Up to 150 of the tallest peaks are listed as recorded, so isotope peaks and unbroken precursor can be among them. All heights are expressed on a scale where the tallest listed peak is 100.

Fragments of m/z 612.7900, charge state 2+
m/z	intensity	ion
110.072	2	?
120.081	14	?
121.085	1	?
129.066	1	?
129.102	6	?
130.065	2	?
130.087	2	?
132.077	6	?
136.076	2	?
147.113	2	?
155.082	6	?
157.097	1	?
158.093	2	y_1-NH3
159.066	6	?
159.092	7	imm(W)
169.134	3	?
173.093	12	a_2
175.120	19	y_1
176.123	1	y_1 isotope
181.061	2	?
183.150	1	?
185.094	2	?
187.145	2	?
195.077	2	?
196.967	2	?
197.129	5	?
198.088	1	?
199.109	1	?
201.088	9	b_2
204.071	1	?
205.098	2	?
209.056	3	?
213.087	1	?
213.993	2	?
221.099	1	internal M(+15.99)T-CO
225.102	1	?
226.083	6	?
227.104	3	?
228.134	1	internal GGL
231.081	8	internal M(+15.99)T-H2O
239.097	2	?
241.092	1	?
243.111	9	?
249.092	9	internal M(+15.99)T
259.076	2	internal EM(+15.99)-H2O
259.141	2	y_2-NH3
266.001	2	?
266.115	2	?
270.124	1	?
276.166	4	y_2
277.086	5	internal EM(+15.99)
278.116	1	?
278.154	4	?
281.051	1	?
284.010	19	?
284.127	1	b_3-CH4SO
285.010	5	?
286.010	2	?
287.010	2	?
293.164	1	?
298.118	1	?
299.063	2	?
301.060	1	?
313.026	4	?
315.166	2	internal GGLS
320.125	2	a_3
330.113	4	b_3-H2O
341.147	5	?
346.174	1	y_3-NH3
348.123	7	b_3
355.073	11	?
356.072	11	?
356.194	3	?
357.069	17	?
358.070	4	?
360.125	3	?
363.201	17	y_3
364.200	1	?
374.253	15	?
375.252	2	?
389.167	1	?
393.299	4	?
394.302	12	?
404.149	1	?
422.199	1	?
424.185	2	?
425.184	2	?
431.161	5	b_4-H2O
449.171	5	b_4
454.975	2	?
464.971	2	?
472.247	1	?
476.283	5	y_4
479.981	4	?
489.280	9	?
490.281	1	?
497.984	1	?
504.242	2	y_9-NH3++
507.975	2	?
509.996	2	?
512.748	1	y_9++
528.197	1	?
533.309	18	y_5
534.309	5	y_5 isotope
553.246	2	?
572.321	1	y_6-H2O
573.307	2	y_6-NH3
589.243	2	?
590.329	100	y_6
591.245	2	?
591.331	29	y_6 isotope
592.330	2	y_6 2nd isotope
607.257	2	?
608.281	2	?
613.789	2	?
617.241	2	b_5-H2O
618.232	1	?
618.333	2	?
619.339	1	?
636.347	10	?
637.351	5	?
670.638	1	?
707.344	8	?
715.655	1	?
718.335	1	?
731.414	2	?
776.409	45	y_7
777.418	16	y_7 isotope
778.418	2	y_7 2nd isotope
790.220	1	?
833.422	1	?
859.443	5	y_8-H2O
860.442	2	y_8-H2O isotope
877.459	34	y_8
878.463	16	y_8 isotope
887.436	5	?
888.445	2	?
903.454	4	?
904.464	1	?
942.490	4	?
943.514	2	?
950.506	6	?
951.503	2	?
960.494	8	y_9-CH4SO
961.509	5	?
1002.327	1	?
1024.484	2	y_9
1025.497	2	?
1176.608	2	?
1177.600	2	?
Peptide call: AEM(+15.99)TWGGLSTR - 0.99
Mods: oxidation on M3; Mass error: +4.1 ppm; Backbone bonds with an ion: 9 of 10; Stretches of unproven order: A1-E2

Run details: The sample was prepared from Homo sapiens. Enzymatic digestion was performed using trypsin. Ions fragmented via HCD.